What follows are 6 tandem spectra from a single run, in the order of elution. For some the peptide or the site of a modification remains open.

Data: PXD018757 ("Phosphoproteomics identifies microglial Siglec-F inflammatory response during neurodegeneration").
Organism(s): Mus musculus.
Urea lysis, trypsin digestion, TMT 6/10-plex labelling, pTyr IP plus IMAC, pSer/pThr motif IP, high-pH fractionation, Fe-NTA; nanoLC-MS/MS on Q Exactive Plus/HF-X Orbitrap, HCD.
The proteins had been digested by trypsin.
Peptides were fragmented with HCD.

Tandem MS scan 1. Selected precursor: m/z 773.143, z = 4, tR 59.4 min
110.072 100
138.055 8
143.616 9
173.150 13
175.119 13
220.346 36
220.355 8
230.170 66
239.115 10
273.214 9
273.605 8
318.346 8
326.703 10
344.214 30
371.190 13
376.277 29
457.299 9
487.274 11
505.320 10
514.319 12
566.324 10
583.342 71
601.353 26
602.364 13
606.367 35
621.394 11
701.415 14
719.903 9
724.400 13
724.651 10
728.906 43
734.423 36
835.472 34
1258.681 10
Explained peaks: H immonium at 110.072, whole tag at 230.170, internal TH at 239.115, b1 at 344.214, y1 at 376.277, b2 at 457.299, y2 at 505.320, b3 at 514.319, b4-H2O at 583.342, b4 at 601.353, y3 at 606.367, y4 at 734.423, y5 at 835.472
Interpretation: (tmt)-NLGSPPK(tmt)S(ph)PTHAS(ph)PQHTQTEK(tmt)
How sure: 45%
Also possible: (tmt)-NLGSPPK(tmt)S(ph)PT(ph)HASPQHTQTEK(tmt), probability 20%; (tmt)-NLGSPPK(tmt)SPT(ph)HAS(ph)PQHTQTEK(tmt), probability 10%; (tmt)-NLGS(ph)PPK(tmt)S(ph)PTHASPQHTQTEK(tmt), probability 5%
Positional isomers that this scan does not fully resolve.

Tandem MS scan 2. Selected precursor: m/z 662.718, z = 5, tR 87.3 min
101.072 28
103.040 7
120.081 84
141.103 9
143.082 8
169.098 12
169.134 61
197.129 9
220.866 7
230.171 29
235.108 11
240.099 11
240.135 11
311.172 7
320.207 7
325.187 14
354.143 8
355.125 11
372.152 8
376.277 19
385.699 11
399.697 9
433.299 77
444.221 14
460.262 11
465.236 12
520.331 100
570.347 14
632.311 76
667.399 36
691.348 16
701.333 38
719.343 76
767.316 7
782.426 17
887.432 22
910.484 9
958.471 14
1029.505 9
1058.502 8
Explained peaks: Q immonium at 101.072, F immonium at 120.081, internal PA-CO at 141.103, internal AA at 143.082, internal PA at 169.098, internal PV-CO at 169.134, internal PV at 197.129, whole tag at 230.171, internal FS at 235.108, internal PAA at 240.135, internal PAAA at 311.172, internal PVQ at 325.187, internal QQD at 372.152, y1 at 376.277, y2 at 433.299, b2 at 460.262, y3 at 520.331, b4 at 632.311, y4 at 667.399, a5 at 691.348, b5-H2O at 701.333, b5 at 719.343, internal PQM(ox)HQE at 767.316, y5 at 782.426, b7 at 887.432, y6 at 910.484, b8 at 958.471, b9 at 1029.505
Interpretation: (tmt)-TEGDSPAAALS(ph)PQM(ox)HQEPVQQDFSGK(tmt)
How sure: 90%
Formula: C132[13C]8H220N35[15N]2O51PS; Backbone bonds with an ion: 12 of 25; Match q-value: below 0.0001; Stretches of unproven order: T1-E2, G3-D4, P6-A7, L10-Q20

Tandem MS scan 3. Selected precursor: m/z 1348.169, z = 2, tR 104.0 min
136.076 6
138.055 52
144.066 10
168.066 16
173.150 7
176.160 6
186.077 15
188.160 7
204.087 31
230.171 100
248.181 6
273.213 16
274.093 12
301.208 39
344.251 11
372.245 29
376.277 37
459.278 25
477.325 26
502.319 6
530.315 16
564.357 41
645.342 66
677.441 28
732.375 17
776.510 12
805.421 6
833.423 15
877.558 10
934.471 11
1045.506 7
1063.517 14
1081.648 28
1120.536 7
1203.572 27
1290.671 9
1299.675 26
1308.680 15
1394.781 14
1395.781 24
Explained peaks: whole tag at 230.171, a1 at 273.213, b1 at 301.208, a2 at 344.251, b2 at 372.245, y1 at 376.277, b3 at 459.278, y2 at 477.325, a4 at 502.319, b4 at 530.315, y3 at 564.357, b5 at 645.342, y4 at 677.441, b6 at 732.375, y5 at 776.510, b7 at 833.423, y6 at 877.558, b8 at 934.471, b9-H2O at 1045.506, b9 at 1063.517, y8 at 1081.648, b10 at 1120.536, b11-H3PO4 at 1203.572, y11 at 1394.781
Interpretation: (tmt)-AASADSTTEGT(ph)PTDGFTVLSTK(tmt)
How sure: 99%
Formula: C106[13C]8H186N25[15N]2O45P; Backbone bonds with an ion: 18 of 21; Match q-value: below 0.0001; Stretches of unproven order: P12-D14, G15-F16

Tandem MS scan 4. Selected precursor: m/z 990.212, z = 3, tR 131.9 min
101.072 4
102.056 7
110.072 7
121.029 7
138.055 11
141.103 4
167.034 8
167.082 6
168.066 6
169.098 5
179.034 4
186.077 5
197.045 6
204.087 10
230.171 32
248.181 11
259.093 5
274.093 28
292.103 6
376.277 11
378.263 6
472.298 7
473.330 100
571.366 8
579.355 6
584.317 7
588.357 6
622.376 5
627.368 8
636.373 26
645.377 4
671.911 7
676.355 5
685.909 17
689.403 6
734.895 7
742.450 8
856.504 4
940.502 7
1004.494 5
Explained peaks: E immonium at 102.056, whole tag at 230.171, internal EE at 259.093, y1 at 376.277, b3-H3PO4++ at 378.263, y2 at 473.330, b7-H3PO4++ at 579.355, y3 at 588.357, b8-H3PO4++ at 636.373, b8-H2O++ at 676.355, b9-H3PO4++ at 685.909, y4 at 689.403, b9++ at 734.895, b10-H3PO4++ at 742.450, b12-H3PO4++ at 856.504
Interpretation: (tmt)-K(tmt)VS(ph)VSESNVLLDEEVLTDPK(tmt)
How sure: 70%
Also possible: (tmt)-K(tmt)VSVSES(ph)NVLLDEEVLTDPK(tmt), probability 20%; (tmt)-K(tmt)VSVS(ph)ESNVLLDEEVLTDPK(tmt), probability 10%
Positional isomers that this scan does not fully resolve.

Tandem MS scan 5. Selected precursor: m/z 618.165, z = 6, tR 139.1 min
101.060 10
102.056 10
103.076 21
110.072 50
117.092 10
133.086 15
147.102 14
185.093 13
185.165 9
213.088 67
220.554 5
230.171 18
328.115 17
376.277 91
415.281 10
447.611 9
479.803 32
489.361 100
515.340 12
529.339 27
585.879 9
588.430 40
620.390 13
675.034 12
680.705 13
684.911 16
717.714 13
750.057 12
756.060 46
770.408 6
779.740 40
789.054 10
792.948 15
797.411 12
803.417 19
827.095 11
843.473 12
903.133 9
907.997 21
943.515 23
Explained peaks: E immonium at 102.056, H immonium at 110.072, internal DP-CO at 185.093, internal DP at 213.088, whole tag at 230.171, internal DPD at 328.115, y1 at 376.277, b3++ at 415.281, b4++ at 479.803, y2 at 489.361, b5++ at 529.339, b6++ at 585.879, y3 at 588.430, b7-H3PO4++ at 620.390, b8-H3PO4++ at 684.911, y18+++ at 717.714, b10-H3PO4++ at 792.948, b11-H3PO4++ at 843.473, b12-H3PO4++ at 907.997, b13-H3PO4++ at 943.515
Interpretation: (tmt)-IK(tmt)EEVLS(ph)ESETEAHQDAAALDPDVVIK(tmt)
How sure: 95%
Formula: C150[13C]12H267N35[15N]3O57P; Backbone bonds with an ion: 8 of 26; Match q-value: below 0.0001; Stretches of unproven order: I1-E3, S7-S9, E10-V24

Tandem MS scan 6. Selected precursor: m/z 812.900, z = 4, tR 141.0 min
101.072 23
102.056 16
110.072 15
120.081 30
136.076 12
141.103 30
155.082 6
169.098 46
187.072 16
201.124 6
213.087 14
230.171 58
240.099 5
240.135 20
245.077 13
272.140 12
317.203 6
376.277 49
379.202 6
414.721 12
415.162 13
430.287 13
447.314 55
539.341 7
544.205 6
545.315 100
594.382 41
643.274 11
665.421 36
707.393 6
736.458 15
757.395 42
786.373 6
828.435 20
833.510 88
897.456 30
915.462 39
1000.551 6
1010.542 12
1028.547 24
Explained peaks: Q immonium at 101.072, E immonium at 102.056, F immonium at 120.081, internal PA-CO at 141.103, internal PA at 169.098, internal DA at 187.072, internal SL at 201.124, internal DP at 213.087, whole tag at 230.171, internal PAA at 240.135, internal DE at 245.077, b1 at 317.203, y1 at 376.277, b2 at 430.287, y2 at 447.314, b3 at 545.315, y3 at 594.382, y4 at 665.421, y5 at 736.458, b5 at 757.395, b6 at 828.435, y6 at 833.510, b7-H2O at 897.456, b7 at 915.462, a8 at 1000.551, b8-H2O at 1010.542, b8 at 1028.547
Interpretation: (tmt)-SLDPDASLTS(ph)FDEVDSGEQLPAAFAK(tmt)
How sure: 55%
Also possible: (tmt)-SLDPDASLTSFDEVDS(ph)GEQLPAAFAK(tmt), probability 25%; (tmt)-SLDPDASLT(ph)SFDEVDSGEQLPAAFAK(tmt), probability 20%
Positional isomers that this scan does not fully resolve.